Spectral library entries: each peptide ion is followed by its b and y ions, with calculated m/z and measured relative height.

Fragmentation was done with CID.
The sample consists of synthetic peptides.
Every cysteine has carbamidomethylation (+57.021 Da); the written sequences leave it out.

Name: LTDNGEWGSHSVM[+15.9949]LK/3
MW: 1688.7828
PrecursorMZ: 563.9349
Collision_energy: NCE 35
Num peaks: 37
204.120 1 y(3)++
215.139 6 b(2)
260.197 1 y(2)
297.170 1 y(5)++
330.166 1 b(3)
365.699 1 y(6)++
407.232 1 y(3)
409.215 1 y(7)++
437.726 4 y(8)++
444.209 1 b(4)
501.230 1 b(5)
506.301 1 y(4)
530.766 12 y(9)++
549.236 7 b(10)++
592.752 1 b(11)++
593.333 1 y(5)
595.287 3 y(10)++
623.798 7 y(11)++
630.273 1 b(6)
642.286 1 b(12)++
680.819 16 y(12)++
715.804 1 b(13)++
730.392 5 y(6)
738.333 100 y(13)++
772.346 1 b(14)++
788.857 38 y(14)++
816.352 1 b(7)
817.424 2 y(7)
873.374 1 b(8)
874.445 1 y(8)
960.406 1 b(9)
1060.524 1 y(9)
1184.497 1 b(11)
1189.567 1 y(10)
1246.589 1 y(11)
1360.631 1 y(12)
1430.600 1 b(13)

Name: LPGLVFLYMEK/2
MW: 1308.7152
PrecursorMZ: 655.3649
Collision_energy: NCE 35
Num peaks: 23
211.144 2 b(2)
268.166 9 b(3)
276.155 1 y(2)
342.175 1 y(5)++
381.250 5 b(4)
407.196 4 y(3)
465.244 1 y(7)++
480.318 7 b(5)
521.786 1 y(8)++
550.296 1 y(9)++
570.259 9 y(4)
598.823 100 y(10)++
627.386 18 b(6)
683.343 8 y(5)
740.471 3 b(7)
830.412 38 y(6)
903.534 2 b(8)
929.480 33 y(7)
1034.574 2 b(9)
1042.564 4 y(8)
1099.586 20 y(9)
1163.617 3 b(10)
1196.638 5 y(10)

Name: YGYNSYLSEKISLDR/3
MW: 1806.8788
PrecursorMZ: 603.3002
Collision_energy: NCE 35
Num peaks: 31
175.119 5 y(1)
202.119 1 y(3)++
221.092 11 b(2)
290.146 2 y(2)
302.177 4 y(5)++
366.224 5 y(6)++
384.155 12 b(3)
403.230 4 y(3)
474.261 27 y(8)++
490.262 30 y(4)
498.198 9 b(4)
530.803 27 y(9)++
585.230 100 b(5)
603.277 1 b(10)++
603.346 1 y(5)
612.335 8 y(10)++
655.851 38 y(11)++
659.819 6 b(11)++
703.335 16 b(12)++
731.441 12 y(6)
748.294 11 b(6)
817.391 10 b(14)++
860.484 4 y(7)
861.378 7 b(7)
947.516 6 y(8)
948.410 7 b(8)
1060.600 9 y(9)
1077.452 11 b(9)
1205.547 1 b(10)
1223.663 1 y(10)
1318.631 1 b(11)

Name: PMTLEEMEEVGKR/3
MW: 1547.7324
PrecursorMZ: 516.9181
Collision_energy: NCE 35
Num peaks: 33
152.111 1 y(2)++
175.119 3 y(1)
180.621 1 y(3)++
229.101 9 b(2)
230.156 3 y(4)++
294.677 4 y(5)++
303.214 1 y(2)
330.148 4 b(3)
359.198 2 y(6)++
360.235 16 y(3)
424.718 15 y(7)++
443.232 2 b(4)
459.304 12 y(4)
489.240 12 y(8)++
553.761 9 y(9)++
572.275 4 b(5)
588.346 12 y(5)
610.303 12 y(10)++
660.827 100 y(11)++
687.818 1 b(12)++
701.317 9 b(6)
717.389 29 y(6)
726.347 54 y(12)++
832.358 3 b(7)
848.429 4 y(7)
961.401 3 b(8)
977.472 2 y(8)
1090.443 2 b(9)
1106.515 3 y(9)
1189.512 1 b(10)
1219.599 1 y(10)
1246.533 1 b(11)
1320.646 1 y(11)

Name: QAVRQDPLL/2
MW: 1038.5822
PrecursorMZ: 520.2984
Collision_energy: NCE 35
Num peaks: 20
200.103 2 b(2)
228.140 1 b(4)++
245.186 4 y(2)
292.169 1 b(5)++
299.171 3 b(3)
342.239 37 y(3)
349.683 2 b(6)++
371.216 1 y(6)++
398.209 20 b(7)++
454.751 100 b(8)++
456.269 2 y(8)++
457.266 5 y(4)
583.331 2 b(5)
585.324 2 y(5)
698.358 28 b(6)
741.425 8 y(6)
795.411 5 b(7)
840.494 7 y(7)
908.495 3 b(8)
911.531 1 y(8)

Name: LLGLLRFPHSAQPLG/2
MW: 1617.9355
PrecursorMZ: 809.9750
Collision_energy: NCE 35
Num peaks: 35
227.175 1 b(2)
284.197 3 b(3)
286.176 25 y(3)
355.185 1 y(7)++
397.281 6 b(4)
407.271 1 b(7)++
414.235 7 y(4)
477.246 1 y(9)++
485.272 1 y(5)
510.365 5 b(5)
524.327 5 b(9)++
555.296 1 y(10)++
567.843 9 b(10)++
572.304 3 y(6)
603.361 15 b(11)++
611.838 19 y(11)++
666.466 36 b(6)
667.391 100 b(12)++
668.380 63 y(12)++
696.891 11 y(13)++
709.363 7 y(7)
715.917 23 b(13)++
753.433 7 y(14)++
772.459 42 b(14)++
813.535 5 b(7)
910.587 5 b(8)
953.484 13 y(9)
1047.646 26 b(9)
1109.585 11 y(10)
1134.678 11 b(10)
1205.715 27 b(11)
1222.669 8 y(11)
1333.774 70 b(12)
1335.753 3 y(12)
1392.775 4 y(13)

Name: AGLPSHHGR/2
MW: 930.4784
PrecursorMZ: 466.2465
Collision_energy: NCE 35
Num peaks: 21
175.119 11 y(1)
232.140 4 y(2)
242.150 4 b(3)
253.633 8 y(4)++
282.150 1 b(6)++
297.149 4 y(5)++
339.203 2 b(4)
345.675 100 y(6)++
350.680 2 b(7)++
369.199 20 y(3)
379.191 4 b(8)++
402.217 23 y(7)++
426.235 6 b(5)
430.728 8 y(8)++
506.258 8 y(4)
563.294 8 b(6)
593.290 8 y(5)
690.343 32 y(6)
700.353 3 b(7)
757.374 3 b(8)
860.449 1 y(8)

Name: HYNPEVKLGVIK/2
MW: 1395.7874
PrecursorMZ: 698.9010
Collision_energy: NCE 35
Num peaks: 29
260.197 5 y(2)
301.130 55 b(2)
329.237 1 y(6)++
359.265 4 y(3)
370.672 4 b(6)++
415.172 17 b(3)
416.287 11 y(4)
434.719 1 b(7)++
491.261 4 b(8)++
491.818 17 y(9)++
512.225 4 b(4)
529.371 17 y(5)
548.840 7 y(10)++
569.306 6 b(10)++
625.848 16 b(11)++
630.372 32 y(11)++
641.268 16 b(5)
657.466 20 y(6)
740.336 26 b(6)
756.534 8 y(7)
868.431 8 b(7)
885.577 3 y(8)
981.515 4 b(8)
982.630 91 y(9)
1038.537 3 b(9)
1096.672 100 y(10)
1137.605 15 b(10)
1250.689 7 b(11)
1259.736 13 y(11)

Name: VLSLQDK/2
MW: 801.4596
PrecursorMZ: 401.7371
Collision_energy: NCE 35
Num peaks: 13
147.113 1 y(1)
213.160 31 b(2)
262.140 1 y(2)
295.661 1 y(5)++
300.192 2 b(3)
352.203 1 y(6)++
390.198 2 y(3)
413.276 1 b(4)
503.282 3 y(4)
541.334 1 b(5)
590.314 100 y(5)
656.361 1 b(6)
703.398 6 y(6)

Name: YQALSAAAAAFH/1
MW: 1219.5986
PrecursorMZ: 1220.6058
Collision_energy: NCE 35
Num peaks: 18
363.166 2 b(3)
374.182 1 y(3)
445.219 8 y(4)
476.250 2 b(4)
516.257 14 y(5)
563.282 1 b(5)
587.294 2 y(6)
634.320 3 b(6)
658.331 2 y(7)
705.357 8 b(7)
745.363 32 y(8)
776.394 10 b(8)
847.431 24 b(9)
858.447 11 y(9)
918.468 49 b(10)
929.484 29 y(10)
1057.542 3 y(11)
1065.536 100 b(11)

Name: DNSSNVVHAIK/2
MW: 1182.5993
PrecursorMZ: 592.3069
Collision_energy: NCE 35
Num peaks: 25
230.077 5 b(2)
260.197 15 y(2)
284.184 11 y(5)++
317.109 6 b(3)
331.234 3 y(3)
404.141 17 b(4)
427.194 33 b(8)++
434.256 11 y(8)++
462.712 65 b(9)++
468.293 15 y(4)
477.772 24 y(9)++
518.184 5 b(5)
519.254 100 b(10)++
534.793 74 y(10)++
567.361 39 y(5)
617.253 16 b(6)
666.430 19 y(6)
716.321 10 b(7)
780.473 12 y(7)
853.380 6 b(8)
867.505 9 y(8)
924.417 19 b(9)
954.537 7 y(9)
1037.501 34 b(10)
1068.580 1 y(10)

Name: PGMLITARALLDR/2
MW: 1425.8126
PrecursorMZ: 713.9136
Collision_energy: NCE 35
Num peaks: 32
286.122 14 b(3)
290.146 3 y(2)
372.230 2 y(6)++
399.206 14 b(4)
403.230 4 y(3)
407.748 1 y(7)++
420.742 1 b(8)++
456.260 4 b(9)++
458.272 2 y(8)++
512.290 7 b(5)
514.814 4 y(9)++
516.314 4 y(4)
569.344 6 b(11)++
571.356 5 y(10)++
587.351 13 y(5)
613.338 3 b(6)
626.858 5 b(12)++
636.876 4 y(11)++
665.387 9 y(12)++
684.375 8 b(7)
743.452 1 y(6)
814.489 1 y(7)
840.476 9 b(8)
911.513 3 b(9)
915.537 3 y(8)
1024.597 8 b(10)
1028.621 1 y(9)
1137.681 14 b(11)
1141.705 1 y(10)
1252.708 100 b(12)
1272.746 1 y(11)
1329.767 1 y(12)